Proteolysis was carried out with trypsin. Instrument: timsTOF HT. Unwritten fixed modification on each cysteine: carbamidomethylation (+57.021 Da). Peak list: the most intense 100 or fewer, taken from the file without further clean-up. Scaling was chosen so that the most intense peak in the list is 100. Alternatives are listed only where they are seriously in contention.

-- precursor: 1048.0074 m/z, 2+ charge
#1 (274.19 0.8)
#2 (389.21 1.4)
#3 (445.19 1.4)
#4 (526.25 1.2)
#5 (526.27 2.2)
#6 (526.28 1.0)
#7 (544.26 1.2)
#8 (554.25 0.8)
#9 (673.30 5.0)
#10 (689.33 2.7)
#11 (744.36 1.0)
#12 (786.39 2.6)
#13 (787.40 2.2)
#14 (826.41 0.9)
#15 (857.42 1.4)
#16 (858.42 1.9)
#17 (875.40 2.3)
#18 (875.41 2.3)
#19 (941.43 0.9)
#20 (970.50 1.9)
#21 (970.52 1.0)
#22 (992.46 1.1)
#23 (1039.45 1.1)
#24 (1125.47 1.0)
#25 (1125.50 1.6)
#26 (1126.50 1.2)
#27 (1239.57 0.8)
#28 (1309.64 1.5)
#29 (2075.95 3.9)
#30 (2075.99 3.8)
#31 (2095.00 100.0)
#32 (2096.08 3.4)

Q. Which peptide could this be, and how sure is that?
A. LTDDVELALSYGEYHDVR
Confidence in the match: 99%
Close rivals: none

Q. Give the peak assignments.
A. 274.19 -> y2, 389.21 -> y3, 526.27 -> y4, 689.33 -> y5, 875.40 -> y7, 1125.50 -> y9, 1309.64 -> y11, 445.19 -> b4, 544.26 -> b5, 673.30 -> b6, 786.39 -> b7, 857.42 -> b8, 970.52 -> b9, 554.25 -> y9-18^2, 526.25 -> b5-18, 787.40 -> b7 13C, 1126.50 -> y9 13C

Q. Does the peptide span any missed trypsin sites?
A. No site was missed.

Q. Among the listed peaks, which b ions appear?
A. b4, b5, b6, b7, b8 and b9.

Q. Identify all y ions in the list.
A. y2, y3, y4, y5, y7, y9 and y11.

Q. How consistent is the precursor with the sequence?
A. The theoretical m/z is 1048.0026, which gives an error of +4.6 ppm.